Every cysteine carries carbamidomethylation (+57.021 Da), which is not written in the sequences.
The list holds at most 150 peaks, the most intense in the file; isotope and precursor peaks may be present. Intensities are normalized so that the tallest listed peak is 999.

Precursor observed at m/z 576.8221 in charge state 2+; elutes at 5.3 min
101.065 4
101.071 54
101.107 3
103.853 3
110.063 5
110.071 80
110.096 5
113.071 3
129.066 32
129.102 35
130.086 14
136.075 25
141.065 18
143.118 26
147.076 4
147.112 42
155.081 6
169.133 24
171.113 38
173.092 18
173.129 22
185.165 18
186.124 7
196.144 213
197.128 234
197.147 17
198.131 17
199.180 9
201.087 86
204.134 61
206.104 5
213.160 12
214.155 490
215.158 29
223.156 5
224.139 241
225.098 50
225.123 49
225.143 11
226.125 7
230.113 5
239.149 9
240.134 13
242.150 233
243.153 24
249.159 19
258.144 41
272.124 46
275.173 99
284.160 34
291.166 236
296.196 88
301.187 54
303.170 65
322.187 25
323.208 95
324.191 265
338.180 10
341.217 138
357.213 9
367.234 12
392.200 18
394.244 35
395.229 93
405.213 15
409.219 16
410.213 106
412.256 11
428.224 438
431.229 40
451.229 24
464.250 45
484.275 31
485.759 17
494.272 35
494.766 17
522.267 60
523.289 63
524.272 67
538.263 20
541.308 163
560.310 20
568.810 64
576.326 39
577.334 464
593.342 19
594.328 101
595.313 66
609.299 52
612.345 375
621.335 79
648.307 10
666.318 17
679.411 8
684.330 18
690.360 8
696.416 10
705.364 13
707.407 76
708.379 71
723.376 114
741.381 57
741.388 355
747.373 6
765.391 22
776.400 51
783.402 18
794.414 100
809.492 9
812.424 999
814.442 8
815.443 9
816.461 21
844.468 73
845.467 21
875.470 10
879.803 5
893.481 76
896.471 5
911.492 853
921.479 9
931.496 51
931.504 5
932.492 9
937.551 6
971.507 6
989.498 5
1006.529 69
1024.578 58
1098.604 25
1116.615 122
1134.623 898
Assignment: QLVAEAIHSGK
Estimated confidence: 99%
Modified residues: none | Molecular formula: C50H85N15O16 | Monoisotopic mass: 1151.6299 Da | Matched intensity: 61% | Bond coverage: 8 of 10 | Stretches of unproven order: E5-I7
Fragment matches: 101.071 (a1), 101.107 (immonium K), 110.071 (immonium H), 129.102 (y1-H2O), 130.086 (y1-NH3), 143.118 (int(VA-CO)), 147.112 (y1), 171.113 (int(VA)), 173.092 (int(AE-CO)), 185.165 (int(LV-CO)), 186.124 (y2-H2O), 201.087 (int(AE)), 204.134 (y2), 213.160 (int(LV)), 214.155 (a2), 215.158 (a2 13C), 224.139 (b2-H2O), 225.098 (int(HS)), 225.123 (b2-NH3), 225.143 (b2-H2O 13C), 226.125 (b2-NH3 13C), 242.150 (b2), 243.153 (b2 13C), 272.124 (int(AEA)), 291.166 (y3), 322.187 (int(AIH)), 323.208 (b3-H2O), 324.191 (b3-NH3), 338.180 (int(IHS)), 341.217 (b3), 394.244 (b4-H2O), 395.229 (b4-NH3), 409.219 (int(AIHS)), 410.213 (y4-H2O), 412.256 (b4), 428.224 (y4), 451.229 (int(EAIH)), 494.766 (b10-H2O++), 523.289 (b5-H2O), 524.272 (b5-NH3), 594.328 (b6-H2O), 595.313 (b6-NH3), 707.407 (b7-H2O), 723.376 (y7-H2O), 741.388 (y7), 794.414 (y8-H2O), 812.424 (y8), 844.468 (b8-H2O), 845.467 (b8-H2O 13C), 893.481 (y9-H2O), 911.492 (y9), 931.496 (b9-H2O), 932.492 (b9-H2O 13C), 989.498 (b10-NH3), 1006.529 (b10), 1024.578 (y10)

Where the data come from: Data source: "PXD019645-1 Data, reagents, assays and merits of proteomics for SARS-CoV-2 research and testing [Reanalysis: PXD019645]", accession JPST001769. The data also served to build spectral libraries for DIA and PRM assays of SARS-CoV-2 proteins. For digestion, trypsin was used. The instrument in this experiment was Orbitrap Fusion Lumos.